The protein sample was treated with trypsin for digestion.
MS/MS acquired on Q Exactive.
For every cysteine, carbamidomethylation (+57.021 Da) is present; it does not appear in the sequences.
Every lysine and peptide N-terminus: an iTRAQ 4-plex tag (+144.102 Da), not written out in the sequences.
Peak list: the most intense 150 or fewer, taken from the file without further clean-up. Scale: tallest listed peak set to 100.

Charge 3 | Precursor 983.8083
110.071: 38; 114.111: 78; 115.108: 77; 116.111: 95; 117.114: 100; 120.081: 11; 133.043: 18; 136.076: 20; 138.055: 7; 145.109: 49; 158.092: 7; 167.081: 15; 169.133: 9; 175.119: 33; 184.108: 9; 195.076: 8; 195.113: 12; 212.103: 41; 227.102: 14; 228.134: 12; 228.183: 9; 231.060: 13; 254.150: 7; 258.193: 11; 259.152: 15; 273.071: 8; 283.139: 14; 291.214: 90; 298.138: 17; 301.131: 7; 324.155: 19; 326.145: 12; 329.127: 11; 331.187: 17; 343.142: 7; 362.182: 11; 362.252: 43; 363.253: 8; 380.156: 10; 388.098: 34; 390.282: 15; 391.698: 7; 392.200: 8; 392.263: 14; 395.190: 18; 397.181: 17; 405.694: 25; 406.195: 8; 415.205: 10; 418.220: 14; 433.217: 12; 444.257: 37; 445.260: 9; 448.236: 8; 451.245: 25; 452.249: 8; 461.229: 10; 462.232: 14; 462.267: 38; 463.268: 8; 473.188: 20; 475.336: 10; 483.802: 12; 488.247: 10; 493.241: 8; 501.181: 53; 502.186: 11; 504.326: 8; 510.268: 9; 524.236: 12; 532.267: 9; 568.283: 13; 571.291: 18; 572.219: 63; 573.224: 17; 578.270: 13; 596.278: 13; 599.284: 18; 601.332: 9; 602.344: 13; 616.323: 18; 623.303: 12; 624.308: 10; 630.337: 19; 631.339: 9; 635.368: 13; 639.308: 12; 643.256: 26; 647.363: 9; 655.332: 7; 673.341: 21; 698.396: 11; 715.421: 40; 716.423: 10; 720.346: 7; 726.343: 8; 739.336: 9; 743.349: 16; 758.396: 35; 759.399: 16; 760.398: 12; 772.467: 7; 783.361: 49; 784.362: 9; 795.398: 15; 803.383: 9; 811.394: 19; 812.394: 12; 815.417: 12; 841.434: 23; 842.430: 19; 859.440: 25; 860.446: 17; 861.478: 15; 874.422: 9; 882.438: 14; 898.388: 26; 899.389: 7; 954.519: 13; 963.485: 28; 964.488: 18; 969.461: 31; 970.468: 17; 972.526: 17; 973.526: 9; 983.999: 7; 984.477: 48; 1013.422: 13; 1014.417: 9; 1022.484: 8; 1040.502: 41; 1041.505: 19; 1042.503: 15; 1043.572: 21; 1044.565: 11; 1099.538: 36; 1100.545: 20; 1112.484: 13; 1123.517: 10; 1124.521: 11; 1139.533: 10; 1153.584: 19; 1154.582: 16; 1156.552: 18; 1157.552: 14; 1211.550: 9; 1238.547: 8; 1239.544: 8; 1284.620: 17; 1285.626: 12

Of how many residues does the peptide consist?
Peptide length = 27 residues.

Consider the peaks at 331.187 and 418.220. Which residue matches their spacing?
The step is 87.033; serine (S) has residue mass 87.032 and matches it.

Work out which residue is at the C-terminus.
R = arginine.

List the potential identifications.
WSPTGPGTNNPNANLMLASASFDSTVR
ID confidence: 0.99

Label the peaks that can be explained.
m/z 117.114: tag reporter
m/z 116.111: tag reporter
m/z 114.111: tag reporter
m/z 115.108: tag reporter
m/z 145.109: whole tag
m/z 1040.502: y10
m/z 462.267: y4
m/z 444.257: y4-H2O
m/z 175.119: y1
m/z 969.461: y9
m/z 673.341: b5
m/z 811.394: y7
m/z 1153.584: y11
m/z 1041.505: y10 iso1
m/z 616.323: b4
m/z 1156.552: b10
m/z 1284.620: y12
m/z 331.187: b1
m/z 970.468: y9 iso1
m/z 1154.582: y11 iso1
m/z 1042.503: y10 iso2
m/z 418.220: b2
m/z 882.438: y8
m/z 1157.552: b10 iso1
m/z 568.283: y11-H2O^2+
m/z 812.394: y24^3+
m/z 1285.626: y12 iso1
m/z 120.081: Imm-F
m/z 1139.533: b10-NH3
m/z 445.260: y4-H2O iso1
m/z 1022.484: y10-H2O
m/z 463.268: y4 iso1
m/z 158.092: y1-NH3
m/z 655.332: b5-H2O
Further peaks fit a co-eluting peptide: IGEWQTLACPPEALDCPACCLAK, charge 3, m/z 983.47; its peaks: y1 291.214, y2 362.252, y3 475.336, b4 630.337, y4 635.368, b5 758.396, y5 795.398, b6 859.440, y7 963.485, b7 972.526, y8 1123.517, y9 1238.547